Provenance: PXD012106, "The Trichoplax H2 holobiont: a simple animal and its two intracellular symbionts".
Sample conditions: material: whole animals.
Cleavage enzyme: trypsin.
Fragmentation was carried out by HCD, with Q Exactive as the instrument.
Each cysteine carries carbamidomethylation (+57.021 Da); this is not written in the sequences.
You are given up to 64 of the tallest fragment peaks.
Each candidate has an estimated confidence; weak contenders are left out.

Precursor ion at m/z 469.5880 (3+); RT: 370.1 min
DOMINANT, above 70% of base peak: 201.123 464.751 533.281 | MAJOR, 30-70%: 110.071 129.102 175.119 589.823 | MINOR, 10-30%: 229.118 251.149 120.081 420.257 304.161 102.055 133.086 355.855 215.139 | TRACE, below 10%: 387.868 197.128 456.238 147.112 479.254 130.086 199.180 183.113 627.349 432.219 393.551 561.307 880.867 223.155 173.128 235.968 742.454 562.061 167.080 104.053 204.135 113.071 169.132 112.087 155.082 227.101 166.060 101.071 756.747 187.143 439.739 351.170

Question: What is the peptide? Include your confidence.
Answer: {"DLLHPNRKEER": 0.99}

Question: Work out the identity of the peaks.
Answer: {"immonium E": 102.055, "immonium H": 110.071, "immonium R-17": 112.087, "y1": 175.119, "a2": 201.123, "int(LH-28)": 223.155, "b2": 229.118, "int(LH)": 251.149, "y2": 304.161, "y8^3+": 355.855, "y9^3+": 393.551, "y7-17^2+": 456.238, "y7^2+": 464.751, "y8^2+": 533.281, "y9^2+": 589.823}